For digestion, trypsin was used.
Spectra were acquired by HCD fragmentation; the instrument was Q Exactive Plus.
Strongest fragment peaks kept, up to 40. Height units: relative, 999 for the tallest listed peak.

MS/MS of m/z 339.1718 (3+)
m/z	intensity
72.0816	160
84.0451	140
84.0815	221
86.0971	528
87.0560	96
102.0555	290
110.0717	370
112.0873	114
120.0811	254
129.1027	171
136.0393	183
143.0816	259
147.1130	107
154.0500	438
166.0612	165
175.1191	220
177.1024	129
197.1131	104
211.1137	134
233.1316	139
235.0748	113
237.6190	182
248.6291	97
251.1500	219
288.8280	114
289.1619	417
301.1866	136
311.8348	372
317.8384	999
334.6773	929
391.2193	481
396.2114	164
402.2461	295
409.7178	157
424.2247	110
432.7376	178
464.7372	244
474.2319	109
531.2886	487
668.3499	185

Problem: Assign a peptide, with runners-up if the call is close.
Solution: SM(+15.99)IHELNR
Match confidence: almost certain

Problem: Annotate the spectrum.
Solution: E-H2O immonium at 84.0451; L/I immonium at 86.0971; N immonium at 87.0560; E immonium at 102.0555; H immonium at 110.0717; R-NH3 immonium at 112.0873; y1 at 175.1191; b2 at 235.0748; internal-IH at 251.1500; y2 at 289.1619; precursor-CH4SO+++ at 317.8384; y5++ at 334.6773; y6++ at 391.2193; y3 at 402.2461; y7-CH4SO++ at 432.7376; y7++ at 464.7372; y4 at 531.2886; y5 at 668.3499

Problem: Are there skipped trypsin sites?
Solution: Zero.

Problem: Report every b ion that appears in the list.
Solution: b2.

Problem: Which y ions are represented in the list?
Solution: y1, y2, y3, y4, y5, y6 and y7.